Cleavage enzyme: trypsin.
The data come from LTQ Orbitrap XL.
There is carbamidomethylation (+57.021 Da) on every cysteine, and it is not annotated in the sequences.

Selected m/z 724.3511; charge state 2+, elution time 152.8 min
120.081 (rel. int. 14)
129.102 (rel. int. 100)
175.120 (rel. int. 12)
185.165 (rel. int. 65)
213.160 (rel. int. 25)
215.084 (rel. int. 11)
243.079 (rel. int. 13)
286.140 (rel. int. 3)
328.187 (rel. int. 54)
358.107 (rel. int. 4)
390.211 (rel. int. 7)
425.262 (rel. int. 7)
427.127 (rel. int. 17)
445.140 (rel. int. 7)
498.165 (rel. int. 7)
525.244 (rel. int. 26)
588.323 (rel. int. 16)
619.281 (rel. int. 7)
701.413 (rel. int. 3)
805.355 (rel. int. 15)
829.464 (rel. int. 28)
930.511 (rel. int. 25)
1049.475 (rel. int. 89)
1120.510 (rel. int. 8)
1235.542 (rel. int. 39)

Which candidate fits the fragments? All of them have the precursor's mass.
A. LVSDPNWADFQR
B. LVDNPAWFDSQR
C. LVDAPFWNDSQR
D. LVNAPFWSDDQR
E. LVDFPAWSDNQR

Option C. For the b and y ions, the match counts are 3 for A, 6 for B, 10 for C, 3 for D and 7 for E.

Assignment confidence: almost certain
Peak labels:
120.081	immonium F
175.120	y1
185.165	a2
213.160	b2
286.140	internal VDA
328.187	b3
390.211	y3
525.244	y8(2+)
619.281	y5
805.355	y6
1049.475	y8
1120.510	y9
1235.542	y10